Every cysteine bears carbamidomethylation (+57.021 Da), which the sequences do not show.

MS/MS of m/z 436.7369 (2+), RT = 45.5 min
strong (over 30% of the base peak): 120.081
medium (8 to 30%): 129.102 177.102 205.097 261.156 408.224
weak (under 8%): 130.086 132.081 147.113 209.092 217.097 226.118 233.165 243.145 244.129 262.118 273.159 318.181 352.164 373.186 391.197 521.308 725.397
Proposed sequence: FGFIFNK (near certain)
Theoretical neutral mass: 871.4592 Da
Error: +0.0 ppm
Intensity explained: 91%
Observed mass: 871.459 Da
Order not fixed by the main ion series: none
Identified fragments:
* 120.081 = Imm-F
* 261.156 = y2
* 408.224 = y3
* 129.102 = y1-H2O
* 205.097 = b2
* 177.102 = a2
* 318.181 = internal GFI
* 244.129 = y2-NH3
* 147.113 = y1
* 521.308 = y4
* 262.118 = internal FN
* 391.197 = y3-NH3
* 725.397 = y6
* 130.086 = y1-NH3
* 352.164 = b3
* 243.145 = y2-H2O

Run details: Frag. method: HCD. These are synthetic peptides, not a digest.